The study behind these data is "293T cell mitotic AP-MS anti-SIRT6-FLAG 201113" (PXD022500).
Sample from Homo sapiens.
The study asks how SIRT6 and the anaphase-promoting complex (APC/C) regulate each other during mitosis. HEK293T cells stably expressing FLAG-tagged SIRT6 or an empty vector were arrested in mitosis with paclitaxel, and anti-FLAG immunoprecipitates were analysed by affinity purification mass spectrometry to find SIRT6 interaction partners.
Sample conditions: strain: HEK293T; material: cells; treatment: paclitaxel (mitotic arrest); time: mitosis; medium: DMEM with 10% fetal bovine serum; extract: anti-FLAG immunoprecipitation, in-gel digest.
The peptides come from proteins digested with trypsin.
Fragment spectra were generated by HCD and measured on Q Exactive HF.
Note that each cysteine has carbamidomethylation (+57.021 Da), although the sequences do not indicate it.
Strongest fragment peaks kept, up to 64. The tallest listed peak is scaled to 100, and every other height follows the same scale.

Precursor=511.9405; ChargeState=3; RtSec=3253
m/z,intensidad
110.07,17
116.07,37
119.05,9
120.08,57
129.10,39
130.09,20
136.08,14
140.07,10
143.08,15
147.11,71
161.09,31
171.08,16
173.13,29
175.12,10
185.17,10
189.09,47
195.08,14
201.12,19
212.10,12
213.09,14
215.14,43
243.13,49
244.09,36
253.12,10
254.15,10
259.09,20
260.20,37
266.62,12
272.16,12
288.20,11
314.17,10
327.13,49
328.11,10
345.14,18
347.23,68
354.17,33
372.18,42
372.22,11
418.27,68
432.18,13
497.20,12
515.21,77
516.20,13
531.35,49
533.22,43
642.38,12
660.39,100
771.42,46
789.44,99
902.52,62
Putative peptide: STDQTVLEELASIK (99%)
Mods: none
Monoisotopic mass: 1532.7934 Da
Intensity explained: 79%
Bonds covered: 11 of 13
Protein match: Ran-binding protein 9 (RANBP9, Q96S59)
Residues whose order the peaks leave open: S1-T2, D3-Q4
Interpreted peaks: 129.10 is y1-H2O, 130.09 is y1-NH3, 147.11 is y1, 161.09 is a2, 171.08 is b2-H2O, 189.09 is b2, 201.12 is y4-NH3 2+, 215.14 is internal LE-CO, 243.13 is internal LE, 244.09 is internal DQ, 254.15 is internal LAS-H2O, 259.09 is internal EE, 260.20 is y2, 272.16 is internal LAS, 314.17 is internal ELA, 327.13 is internal TDQ-H2O, 345.14 is internal TDQ, 347.23 is y3, 354.17 is internal LEE-H2O, 372.18 is internal LEE, 418.27 is y4, 432.18 is b4, 515.21 is b5-H2O, 531.35 is y5, 533.22 is b5, 642.38 is y6-H2O, 660.39 is y6, 771.42 is y7-H2O, 789.44 is y7, 902.52 is y8